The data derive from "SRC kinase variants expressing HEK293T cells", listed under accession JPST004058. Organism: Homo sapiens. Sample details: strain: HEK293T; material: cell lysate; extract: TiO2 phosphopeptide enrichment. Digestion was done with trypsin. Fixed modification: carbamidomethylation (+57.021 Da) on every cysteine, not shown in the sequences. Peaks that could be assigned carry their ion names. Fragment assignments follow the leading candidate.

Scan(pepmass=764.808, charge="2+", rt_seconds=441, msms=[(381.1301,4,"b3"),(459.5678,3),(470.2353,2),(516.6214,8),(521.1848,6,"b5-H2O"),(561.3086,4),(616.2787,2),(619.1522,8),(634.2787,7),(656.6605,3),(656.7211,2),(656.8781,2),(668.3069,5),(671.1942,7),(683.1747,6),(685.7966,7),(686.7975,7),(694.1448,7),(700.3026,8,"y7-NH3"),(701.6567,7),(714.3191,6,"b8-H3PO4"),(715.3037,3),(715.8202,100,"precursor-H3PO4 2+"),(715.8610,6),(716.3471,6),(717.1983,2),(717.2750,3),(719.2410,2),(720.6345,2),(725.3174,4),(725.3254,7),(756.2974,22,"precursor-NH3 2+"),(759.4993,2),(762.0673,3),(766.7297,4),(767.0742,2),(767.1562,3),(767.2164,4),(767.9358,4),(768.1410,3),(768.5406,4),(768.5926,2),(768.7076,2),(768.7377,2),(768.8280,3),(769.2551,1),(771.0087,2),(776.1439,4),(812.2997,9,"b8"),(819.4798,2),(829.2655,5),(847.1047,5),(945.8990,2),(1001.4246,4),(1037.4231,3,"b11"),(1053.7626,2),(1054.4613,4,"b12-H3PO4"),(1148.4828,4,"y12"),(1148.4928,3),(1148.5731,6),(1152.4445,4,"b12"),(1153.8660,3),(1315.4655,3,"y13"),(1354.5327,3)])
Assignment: RGS(ph)ASGSEPAGDSDR
Estimated confidence: 0.80